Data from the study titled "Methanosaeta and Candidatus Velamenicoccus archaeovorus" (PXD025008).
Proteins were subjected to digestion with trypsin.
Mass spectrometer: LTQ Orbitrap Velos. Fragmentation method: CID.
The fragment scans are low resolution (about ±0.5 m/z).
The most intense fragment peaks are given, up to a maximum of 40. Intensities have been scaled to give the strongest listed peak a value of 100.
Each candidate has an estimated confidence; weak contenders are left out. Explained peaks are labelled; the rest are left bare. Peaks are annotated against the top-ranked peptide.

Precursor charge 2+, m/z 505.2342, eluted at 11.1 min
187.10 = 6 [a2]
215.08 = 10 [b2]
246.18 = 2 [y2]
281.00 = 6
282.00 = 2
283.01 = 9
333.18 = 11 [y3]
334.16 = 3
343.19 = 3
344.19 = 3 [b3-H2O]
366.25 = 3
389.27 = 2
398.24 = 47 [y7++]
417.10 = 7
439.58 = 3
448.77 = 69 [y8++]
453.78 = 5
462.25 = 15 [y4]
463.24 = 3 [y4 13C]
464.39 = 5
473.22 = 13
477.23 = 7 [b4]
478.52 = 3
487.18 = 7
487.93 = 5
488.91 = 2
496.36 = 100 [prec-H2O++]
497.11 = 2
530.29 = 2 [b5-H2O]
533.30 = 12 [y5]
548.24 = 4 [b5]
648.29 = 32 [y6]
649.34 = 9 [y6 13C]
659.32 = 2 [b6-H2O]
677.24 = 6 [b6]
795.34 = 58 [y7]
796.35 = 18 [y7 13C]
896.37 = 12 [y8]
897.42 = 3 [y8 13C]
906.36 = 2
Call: ITM(ox)DAESAR
Estimated probability: 0.99
Modifications: oxidation on M3
Elemental formula: C39H68N12O17S
Precursor error: -0.8 ppm
Bond coverage: 7 of 8
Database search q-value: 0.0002